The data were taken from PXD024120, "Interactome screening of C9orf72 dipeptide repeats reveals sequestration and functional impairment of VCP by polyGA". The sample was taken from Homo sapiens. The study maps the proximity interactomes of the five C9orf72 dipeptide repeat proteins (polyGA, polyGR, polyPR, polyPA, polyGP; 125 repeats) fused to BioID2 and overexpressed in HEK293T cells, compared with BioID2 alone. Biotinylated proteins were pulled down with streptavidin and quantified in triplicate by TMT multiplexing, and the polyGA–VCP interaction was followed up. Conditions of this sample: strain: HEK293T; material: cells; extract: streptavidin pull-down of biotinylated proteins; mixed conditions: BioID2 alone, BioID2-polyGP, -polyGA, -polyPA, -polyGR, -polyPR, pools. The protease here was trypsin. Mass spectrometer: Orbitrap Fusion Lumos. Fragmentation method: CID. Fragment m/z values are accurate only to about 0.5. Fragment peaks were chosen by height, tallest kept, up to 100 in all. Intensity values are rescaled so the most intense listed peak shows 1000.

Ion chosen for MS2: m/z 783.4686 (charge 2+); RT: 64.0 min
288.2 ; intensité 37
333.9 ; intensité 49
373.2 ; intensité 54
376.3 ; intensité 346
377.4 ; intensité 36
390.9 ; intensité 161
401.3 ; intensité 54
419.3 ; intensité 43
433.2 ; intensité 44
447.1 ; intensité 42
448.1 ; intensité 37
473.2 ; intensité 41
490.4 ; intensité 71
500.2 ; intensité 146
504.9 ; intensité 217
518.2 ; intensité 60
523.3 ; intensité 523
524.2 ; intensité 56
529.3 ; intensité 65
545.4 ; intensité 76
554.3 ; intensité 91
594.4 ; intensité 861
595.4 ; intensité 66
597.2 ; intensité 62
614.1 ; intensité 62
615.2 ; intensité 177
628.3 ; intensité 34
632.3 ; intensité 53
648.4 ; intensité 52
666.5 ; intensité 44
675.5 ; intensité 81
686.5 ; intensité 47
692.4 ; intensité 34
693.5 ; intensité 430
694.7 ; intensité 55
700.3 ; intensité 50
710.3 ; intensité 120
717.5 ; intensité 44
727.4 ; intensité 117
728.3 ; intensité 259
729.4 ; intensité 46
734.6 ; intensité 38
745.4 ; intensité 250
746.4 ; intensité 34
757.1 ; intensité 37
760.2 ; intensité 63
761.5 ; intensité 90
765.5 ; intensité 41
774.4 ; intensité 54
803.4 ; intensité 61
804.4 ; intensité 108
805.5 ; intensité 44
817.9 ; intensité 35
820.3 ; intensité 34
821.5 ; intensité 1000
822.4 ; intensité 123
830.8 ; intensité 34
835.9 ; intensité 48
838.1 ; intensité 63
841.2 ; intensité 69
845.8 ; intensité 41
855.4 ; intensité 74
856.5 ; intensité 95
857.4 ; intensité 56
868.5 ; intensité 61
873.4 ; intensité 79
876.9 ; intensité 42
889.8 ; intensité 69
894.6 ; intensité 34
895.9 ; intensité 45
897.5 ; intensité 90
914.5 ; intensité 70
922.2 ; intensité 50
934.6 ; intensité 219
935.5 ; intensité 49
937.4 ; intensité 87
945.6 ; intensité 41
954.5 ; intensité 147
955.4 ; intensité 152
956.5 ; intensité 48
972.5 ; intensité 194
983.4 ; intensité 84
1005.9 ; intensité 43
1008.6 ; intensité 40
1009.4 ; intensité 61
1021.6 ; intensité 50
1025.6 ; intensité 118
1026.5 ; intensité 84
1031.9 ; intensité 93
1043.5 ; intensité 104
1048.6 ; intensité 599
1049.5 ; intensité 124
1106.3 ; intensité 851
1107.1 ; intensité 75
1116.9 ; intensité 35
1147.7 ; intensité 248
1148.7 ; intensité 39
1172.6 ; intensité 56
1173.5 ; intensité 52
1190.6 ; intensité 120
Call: FGTIVNIQVAFK[TMT6plex]
How sure: very strong, 99%
PTMs: a TMT 6/10/11-plex tag on K12
Chemical formula: C72[13C]4H121N16[15N]O18
Precursor error: +3.0 ppm
Share of listed intensity explained: 63%
Residues whose order the peaks leave open: F1-I4
Peaks accounted for: b3-H2O at 288.2 | y1 at 376.3 | y1 iso1 at 377.4 | b4-H2O at 401.3 | b4 at 419.3 | b5-H2O at 500.2 | b5 at 518.2 | y2 at 523.3 | y2 iso1 at 524.2 | y3 at 594.4 | y3 iso1 at 595.4 | b6-NH3 at 615.2 | b6 at 632.3 | y4 at 693.5 | b7-H2O at 727.4 | b7-NH3 at 728.3 | b7-NH3 iso1 at 729.4 | b7 at 745.4 | b7 iso1 at 746.4 | y5-H2O at 803.4 | y5-NH3 at 804.4 | y5-NH3 iso1 at 805.5 | y5 at 821.5 | y5 iso1 at 822.4 | b8-H2O at 855.4 | b8-NH3 at 856.5 | b8-NH3 iso1 at 857.4 | b8 at 873.4 | y6 at 934.6 | y6 iso1 at 935.5 | b9-H2O at 954.5 | b9-NH3 at 955.4 | b9-NH3 iso1 at 956.5 | b9 at 972.5 | b10-H2O at 1025.6 | b10 at 1043.5 | y7 at 1048.6 | y7 iso1 at 1049.5 | y8 at 1147.7 | y8 iso1 at 1148.7 | b11-H2O at 1172.6 | b11 at 1190.6